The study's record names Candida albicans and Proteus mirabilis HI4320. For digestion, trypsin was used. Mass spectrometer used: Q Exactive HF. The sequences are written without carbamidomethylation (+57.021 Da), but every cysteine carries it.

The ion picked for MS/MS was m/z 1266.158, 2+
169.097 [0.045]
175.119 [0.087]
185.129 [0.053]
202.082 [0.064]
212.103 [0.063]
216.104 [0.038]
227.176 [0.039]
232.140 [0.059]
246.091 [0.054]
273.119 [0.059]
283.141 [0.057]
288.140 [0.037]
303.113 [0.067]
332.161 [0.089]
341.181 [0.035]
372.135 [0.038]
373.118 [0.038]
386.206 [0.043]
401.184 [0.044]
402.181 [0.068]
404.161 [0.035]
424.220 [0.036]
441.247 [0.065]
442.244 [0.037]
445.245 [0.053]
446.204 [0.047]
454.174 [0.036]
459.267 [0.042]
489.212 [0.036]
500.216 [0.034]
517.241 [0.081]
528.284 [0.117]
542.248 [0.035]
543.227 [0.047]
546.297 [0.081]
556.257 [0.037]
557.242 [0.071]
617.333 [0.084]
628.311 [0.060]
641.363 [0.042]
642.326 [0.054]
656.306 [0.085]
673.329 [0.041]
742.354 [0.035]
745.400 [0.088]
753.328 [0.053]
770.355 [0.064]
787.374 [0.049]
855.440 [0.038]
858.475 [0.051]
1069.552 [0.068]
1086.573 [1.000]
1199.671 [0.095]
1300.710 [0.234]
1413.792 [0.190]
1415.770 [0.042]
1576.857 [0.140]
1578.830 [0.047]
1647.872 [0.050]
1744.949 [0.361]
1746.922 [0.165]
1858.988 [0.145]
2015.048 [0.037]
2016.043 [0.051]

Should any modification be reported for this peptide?
No, there is none to report.

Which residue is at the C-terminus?
Residue: arginine (R).

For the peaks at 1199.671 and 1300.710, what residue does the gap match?
The observed gap, 101.039, agrees with the residue mass of threonine (T), 101.048.

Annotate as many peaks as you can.
175.119: y1
232.140: y2
459.267: y4
546.297: y5
617.333: y6
745.400: y7
858.475: y8
1086.573: y10
1199.671: y11
1300.710: y12
1413.792: y13
1576.857: y14
1647.872: y15
1744.949: y16
1858.988: y17
2015.048: y19
185.129: b2
386.206: b4
517.241: b5
673.329: b7
787.374: b8
442.244: y4-NH3
528.284: y5-H2O
1069.552: y10-NH3
500.216: b5-NH3
556.257: b6-H2O
557.242: b6-NH3
656.306: b7-NH3
770.355: b8-NH3
169.097: internal PA
202.082: internal SN
212.103: internal NP
246.091: internal NM
273.119: internal ASN
283.141: internal NPA
288.140: internal MGV
303.113: internal NMG
332.161: internal PAY
402.181: internal NMGV
404.161: internal ASNM
445.245: internal PAYL
446.204: internal NPAY
628.311: internal PMLQAS
2016.043: y19 iso1

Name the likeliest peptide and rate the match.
{"LASNMGVNPAYLTIPMLQASNLGR": "confident, 99%"}